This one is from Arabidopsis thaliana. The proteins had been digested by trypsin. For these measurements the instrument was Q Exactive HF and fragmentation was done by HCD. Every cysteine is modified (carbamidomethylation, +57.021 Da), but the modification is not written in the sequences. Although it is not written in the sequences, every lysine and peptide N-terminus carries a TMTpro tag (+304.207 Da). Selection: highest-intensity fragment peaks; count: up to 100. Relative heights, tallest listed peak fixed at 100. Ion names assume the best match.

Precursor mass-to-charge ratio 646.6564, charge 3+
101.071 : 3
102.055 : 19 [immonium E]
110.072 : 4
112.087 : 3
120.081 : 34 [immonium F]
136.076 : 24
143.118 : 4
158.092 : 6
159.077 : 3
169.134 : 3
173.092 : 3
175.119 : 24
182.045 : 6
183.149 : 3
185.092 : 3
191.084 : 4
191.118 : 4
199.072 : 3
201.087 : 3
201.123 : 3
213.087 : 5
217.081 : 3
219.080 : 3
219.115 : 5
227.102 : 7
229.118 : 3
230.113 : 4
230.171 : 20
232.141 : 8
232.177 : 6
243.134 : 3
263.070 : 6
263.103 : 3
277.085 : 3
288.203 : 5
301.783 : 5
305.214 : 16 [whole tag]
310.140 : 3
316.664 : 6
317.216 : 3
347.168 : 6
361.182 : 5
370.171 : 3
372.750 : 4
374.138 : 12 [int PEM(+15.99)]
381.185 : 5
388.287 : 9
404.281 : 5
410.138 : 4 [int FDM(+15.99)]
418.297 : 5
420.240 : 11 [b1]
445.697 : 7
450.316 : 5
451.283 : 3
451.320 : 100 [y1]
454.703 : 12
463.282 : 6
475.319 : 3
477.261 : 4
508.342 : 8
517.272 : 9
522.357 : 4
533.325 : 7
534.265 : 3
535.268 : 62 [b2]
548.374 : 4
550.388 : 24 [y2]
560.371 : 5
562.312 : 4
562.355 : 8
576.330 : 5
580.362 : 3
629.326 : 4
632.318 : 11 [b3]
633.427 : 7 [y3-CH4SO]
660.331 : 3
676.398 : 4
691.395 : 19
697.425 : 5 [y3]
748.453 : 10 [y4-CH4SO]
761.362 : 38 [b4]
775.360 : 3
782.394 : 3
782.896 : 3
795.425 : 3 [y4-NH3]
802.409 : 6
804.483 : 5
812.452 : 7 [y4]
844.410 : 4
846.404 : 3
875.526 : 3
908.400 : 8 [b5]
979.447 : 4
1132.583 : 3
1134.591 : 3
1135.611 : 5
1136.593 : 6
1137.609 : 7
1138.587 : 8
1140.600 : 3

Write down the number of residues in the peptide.
The peptide is 11 residues long.

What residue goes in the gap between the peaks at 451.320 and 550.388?
The two peaks differ by 99.068; this matches valine (V), residue mass 99.068.

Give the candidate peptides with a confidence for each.
DDPEM(+15.99)AFDM(+15.99)VK - 99%

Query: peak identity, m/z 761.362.
m/z 761.362 is due to b4, that is, the first 4 residues (DDPE), charge 1+.

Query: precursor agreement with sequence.
m/z (calc) = 646.6542; error = +3.4 ppm.

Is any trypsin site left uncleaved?
Missed sites: 0.

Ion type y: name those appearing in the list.
y1, y2, y3 and y4.